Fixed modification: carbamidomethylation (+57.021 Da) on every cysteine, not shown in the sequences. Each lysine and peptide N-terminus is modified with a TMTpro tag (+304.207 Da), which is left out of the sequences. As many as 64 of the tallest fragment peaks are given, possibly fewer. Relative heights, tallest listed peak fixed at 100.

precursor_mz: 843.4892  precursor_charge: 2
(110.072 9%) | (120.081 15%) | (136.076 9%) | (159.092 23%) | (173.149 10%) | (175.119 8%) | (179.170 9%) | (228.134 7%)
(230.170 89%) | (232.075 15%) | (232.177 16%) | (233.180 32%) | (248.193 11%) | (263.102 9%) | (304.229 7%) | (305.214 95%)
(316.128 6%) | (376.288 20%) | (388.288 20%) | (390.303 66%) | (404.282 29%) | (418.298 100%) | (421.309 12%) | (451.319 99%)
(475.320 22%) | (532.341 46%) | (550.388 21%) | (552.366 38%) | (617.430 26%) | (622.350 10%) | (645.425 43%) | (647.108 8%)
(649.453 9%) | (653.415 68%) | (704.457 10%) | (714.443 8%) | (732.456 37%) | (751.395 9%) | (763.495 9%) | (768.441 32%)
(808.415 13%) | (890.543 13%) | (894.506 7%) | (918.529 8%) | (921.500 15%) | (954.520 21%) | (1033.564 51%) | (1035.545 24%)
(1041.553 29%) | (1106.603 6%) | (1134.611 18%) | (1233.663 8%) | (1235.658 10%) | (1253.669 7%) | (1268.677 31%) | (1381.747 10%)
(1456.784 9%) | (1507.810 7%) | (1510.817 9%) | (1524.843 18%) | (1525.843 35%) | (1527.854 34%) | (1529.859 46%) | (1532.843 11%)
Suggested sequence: IGGLSWDTTK, 99%
Modified residues: only the fixed ones | Chemical formula: C64[13C]14H126N14[15N]4O22 | Calculated monoisotopic mass: 1684.9645 Da | Share of listed intensity explained: 58% | Bond coverage: 9 of 9 | Precursor neutral mass: 1684.964 Da | Cleavage: one end was not made by the enzyme
Ions assigned:
b1 418.298
y1 451.319
cleaved tag 305.214
y3 653.415
a1 390.303
b7 1033.564
b3 532.341
b4 645.425
y2 552.366
b5 732.456
y4 768.441
y9 1268.677
y6 1041.553
a4 617.430
W immonium 159.092
b2 475.320
y5 954.520
b8 1134.611
a6 890.543
b9 1235.658
a5 704.457
b5-H2O 714.443
b6 918.529
GGL internal 228.134

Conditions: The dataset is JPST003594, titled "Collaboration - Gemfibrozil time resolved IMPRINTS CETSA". The sample was taken from Homo sapiens. Conditions of this sample: strain: PC3; fraction: 17. The protein sample was treated with trypsin for digestion. Spectra from Q Exactive, fragmentation method HCD.